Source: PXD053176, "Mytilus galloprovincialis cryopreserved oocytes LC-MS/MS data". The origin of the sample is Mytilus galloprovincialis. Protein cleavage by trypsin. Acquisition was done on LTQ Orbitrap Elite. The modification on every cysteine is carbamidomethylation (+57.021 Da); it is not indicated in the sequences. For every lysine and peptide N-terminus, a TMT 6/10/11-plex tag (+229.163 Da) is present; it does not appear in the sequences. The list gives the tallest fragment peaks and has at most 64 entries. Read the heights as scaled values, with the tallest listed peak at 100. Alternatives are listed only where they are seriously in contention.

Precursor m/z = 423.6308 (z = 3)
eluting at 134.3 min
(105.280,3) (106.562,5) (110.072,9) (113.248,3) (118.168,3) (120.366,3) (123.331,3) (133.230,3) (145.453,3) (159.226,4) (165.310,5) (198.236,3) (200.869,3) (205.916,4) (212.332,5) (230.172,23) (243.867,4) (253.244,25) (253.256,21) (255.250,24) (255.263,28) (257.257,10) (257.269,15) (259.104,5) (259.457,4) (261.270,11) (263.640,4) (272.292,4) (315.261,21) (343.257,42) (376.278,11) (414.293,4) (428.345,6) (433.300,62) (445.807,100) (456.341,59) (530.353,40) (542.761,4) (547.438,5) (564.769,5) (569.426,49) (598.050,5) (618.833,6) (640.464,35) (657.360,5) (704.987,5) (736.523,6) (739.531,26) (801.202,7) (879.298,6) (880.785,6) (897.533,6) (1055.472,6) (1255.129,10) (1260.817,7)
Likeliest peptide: IILAVPGK (almost certain)
Chemical formula: C55[13C]8H111N11[15N]2O13
Calculated monoisotopic mass: 1267.8633 Da
Precursor error: +5.7 ppm
Bond coverage: 7 of 7
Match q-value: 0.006
Protein match: Vitellogenin domain-containing protein (MGAL_10B068583, A0A8B6DJL7)
Protein's organism: Mytilus galloprovincialis
Order taken from the database: none
Fragment ions: 433.300 [y2]; 456.341 [b2]; 569.426 [b3]; 343.257 [b1]; 530.353 [y3]; 640.464 [b4]; 739.531 [b5]; 230.172 [whole tag]; 315.261 [a1]; 376.278 [y1]; 428.345 [a2]